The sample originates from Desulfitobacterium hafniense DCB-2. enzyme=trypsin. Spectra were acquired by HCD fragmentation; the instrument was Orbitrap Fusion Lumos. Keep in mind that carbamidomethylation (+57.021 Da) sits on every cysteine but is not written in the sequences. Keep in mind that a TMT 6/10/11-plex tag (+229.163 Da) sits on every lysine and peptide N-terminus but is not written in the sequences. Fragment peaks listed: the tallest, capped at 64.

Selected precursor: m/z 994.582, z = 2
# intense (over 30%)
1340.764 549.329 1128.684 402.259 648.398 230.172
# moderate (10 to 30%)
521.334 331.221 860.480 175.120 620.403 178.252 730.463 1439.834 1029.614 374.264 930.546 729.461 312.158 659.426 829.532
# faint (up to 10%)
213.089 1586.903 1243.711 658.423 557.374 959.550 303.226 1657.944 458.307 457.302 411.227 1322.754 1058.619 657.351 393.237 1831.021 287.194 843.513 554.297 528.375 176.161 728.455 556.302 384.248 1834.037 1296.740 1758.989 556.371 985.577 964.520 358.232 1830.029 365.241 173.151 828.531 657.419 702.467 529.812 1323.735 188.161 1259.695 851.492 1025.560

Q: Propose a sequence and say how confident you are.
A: TAFVPDVVSGGLGTVAIR
Estimated confidence: almost certain, 99%

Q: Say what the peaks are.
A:
* 175.120 = y1
* 213.089 = PD internal
* 230.172 = whole tag
* 303.226 = a1
* 312.158 = VPD internal
* 331.221 = b1
* 374.264 = a2
* 384.248 = b2-H2O
* 402.259 = b2
* 411.227 = VPDV internal
* 521.334 = a3
* 549.329 = b3
* 620.403 = a4
* 648.398 = b4
* 843.513 = y9
* 860.480 = b6
* 930.546 = y10
* 959.550 = b7
* 985.577 = precursor-H2O 2+
* 1029.614 = y11
* 1058.619 = b8
* 1128.684 = y12
* 1243.711 = y13
* 1259.695 = b11
* 1322.754 = y14-H2O
* 1323.735 = y14-NH3
* 1340.764 = y14
* 1439.834 = y15
* 1586.903 = y16
* 1657.944 = y17

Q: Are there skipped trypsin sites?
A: No missed sites.

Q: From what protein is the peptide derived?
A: Threonylcarbamoyl-AMP synthase (Dhaf_4831, B8FZ74), residues 106 to 123.